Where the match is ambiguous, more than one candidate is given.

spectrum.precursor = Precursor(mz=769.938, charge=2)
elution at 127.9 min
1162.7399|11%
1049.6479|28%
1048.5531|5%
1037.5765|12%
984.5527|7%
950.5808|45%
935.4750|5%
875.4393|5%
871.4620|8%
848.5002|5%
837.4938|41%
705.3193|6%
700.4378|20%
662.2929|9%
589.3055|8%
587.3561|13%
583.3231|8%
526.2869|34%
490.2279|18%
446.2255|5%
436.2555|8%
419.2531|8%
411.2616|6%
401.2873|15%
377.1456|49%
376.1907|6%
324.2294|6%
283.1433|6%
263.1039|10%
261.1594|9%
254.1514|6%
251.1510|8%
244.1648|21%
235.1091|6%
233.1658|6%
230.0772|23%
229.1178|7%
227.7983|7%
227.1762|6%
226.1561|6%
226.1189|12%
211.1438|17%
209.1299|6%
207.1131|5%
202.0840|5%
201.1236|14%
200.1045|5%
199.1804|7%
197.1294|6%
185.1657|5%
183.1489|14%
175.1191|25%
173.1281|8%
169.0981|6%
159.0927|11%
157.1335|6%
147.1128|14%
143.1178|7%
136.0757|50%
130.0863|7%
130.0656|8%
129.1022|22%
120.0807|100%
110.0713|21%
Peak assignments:
110.0713,imm H
120.0807,imm F
175.1191,y1
199.1804,internal LI-CO
201.1236,internal DL-CO
202.0840,a2
227.1762,internal LI
229.1178,internal DL
230.0772,b2
233.1658,internal FL-CO
235.1091,internal DF-CO
251.1510,internal LH
261.1594,internal FL
263.1039,internal DF
377.1456,b3
401.2873,y3
419.2531,y7(2+)
490.2279,b4
587.3561,y5
589.3055,b5
700.4378,y6
837.4938,y7
950.5808,y8
1049.6479,y9
1162.7399,y10
Assignment: NDFLVLHLADLIR
Estimated confidence: 99%
PTMs: none
Monoisotopic mass: 1537.8617 Da
Explained intensity: 56%
Protein's organism: Mus musculus
Neutral mass: 1537.861 Da

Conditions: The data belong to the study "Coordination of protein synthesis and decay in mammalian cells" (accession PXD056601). Sample: Mus musculus. The digesting enzyme was trypsin. Instrument and fragmentation method: Orbitrap Exploris 480, HCD.